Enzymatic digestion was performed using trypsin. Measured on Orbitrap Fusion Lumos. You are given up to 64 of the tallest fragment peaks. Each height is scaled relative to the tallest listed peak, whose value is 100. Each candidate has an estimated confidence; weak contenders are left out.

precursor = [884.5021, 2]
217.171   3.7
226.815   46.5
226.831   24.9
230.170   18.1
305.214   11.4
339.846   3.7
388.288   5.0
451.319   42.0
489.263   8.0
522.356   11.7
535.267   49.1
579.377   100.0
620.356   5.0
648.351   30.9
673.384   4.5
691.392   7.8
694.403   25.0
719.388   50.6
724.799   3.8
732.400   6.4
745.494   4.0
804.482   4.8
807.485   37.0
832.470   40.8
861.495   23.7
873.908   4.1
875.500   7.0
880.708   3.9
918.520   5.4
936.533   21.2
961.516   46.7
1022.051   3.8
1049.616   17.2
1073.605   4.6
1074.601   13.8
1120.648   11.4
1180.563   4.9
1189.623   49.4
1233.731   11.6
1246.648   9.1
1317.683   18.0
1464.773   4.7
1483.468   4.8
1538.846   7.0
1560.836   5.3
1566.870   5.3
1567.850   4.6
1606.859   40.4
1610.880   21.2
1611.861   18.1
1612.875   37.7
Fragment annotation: 451.319: y1+; 522.356: y2+; 579.377: y3+; 694.403: y4+; 807.485: y5+; 936.533: y6+; 1049.616: y7+; 1120.648: y8+; 1233.731: y9+; 535.267: b2+; 648.351: b3+; 719.388: b4+; 832.470: b5+; 961.516: b6+; 1074.601: b7+; 1189.623: b8+; 1246.648: b9+; 1317.683: b10+; 918.520: y6-H2O+; 620.356: a3+; 691.392: a4+; 804.482: a5+; 875.500: precursor-H2O++; 305.214: cleaved tag
Suggested sequence: [TMTpro]-S[Formyl]DLALELDGAK[TMTpro]
Estimated confidence: probable, 90%
Molecular formula: C65[13C]14H132N14[15N]4O26; Matched intensity: 66%; Bonds covered: 9 of 10